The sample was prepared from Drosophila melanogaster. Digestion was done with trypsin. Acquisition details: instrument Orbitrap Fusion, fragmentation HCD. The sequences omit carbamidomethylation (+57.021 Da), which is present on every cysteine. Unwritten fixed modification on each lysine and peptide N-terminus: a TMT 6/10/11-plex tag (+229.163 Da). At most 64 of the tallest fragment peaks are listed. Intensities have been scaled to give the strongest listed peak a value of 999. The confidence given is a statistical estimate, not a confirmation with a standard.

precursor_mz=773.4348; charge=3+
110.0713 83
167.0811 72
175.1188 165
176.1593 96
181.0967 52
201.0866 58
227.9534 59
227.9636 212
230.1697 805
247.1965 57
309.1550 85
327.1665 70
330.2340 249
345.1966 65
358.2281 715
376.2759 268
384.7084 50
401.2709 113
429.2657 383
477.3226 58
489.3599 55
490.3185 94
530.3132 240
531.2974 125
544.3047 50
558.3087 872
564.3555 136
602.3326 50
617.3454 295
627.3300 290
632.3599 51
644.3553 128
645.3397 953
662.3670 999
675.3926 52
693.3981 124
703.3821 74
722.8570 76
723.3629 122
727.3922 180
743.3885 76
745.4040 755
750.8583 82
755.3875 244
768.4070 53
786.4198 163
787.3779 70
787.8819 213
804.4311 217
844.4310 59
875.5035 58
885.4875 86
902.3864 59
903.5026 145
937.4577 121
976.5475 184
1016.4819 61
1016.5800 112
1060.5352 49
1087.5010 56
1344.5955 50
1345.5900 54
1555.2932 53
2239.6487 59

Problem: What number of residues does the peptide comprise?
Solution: Peptide length = 18 residues.

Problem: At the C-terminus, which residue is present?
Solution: Lysine (K)

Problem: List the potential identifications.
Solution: SVDATTVLPTQPSVESTK, probability 0.99

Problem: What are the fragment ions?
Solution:
- intact tag, 230.1697
- y(1), 376.2759
- y(2), 477.3226
- b(3), 531.2974
- y(3), 564.3555
- b(4), 602.3326
- y(4)-H2O, 675.3926
- y(4), 693.3981
- b(5), 703.3821
- b(6)-H2O, 786.4198
- b(6), 804.4311
- a(7), 875.5035
- b(7)-H2O, 885.4875
- b(7), 903.5026
- y(7), 976.5475
- b(8), 1016.5800

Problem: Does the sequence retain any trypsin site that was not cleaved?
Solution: None.

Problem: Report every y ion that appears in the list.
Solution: y1, y2, y3, y4 and y7.

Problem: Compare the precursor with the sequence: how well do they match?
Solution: The calculated m/z comes out at 773.4334, for an error of +1.9 ppm.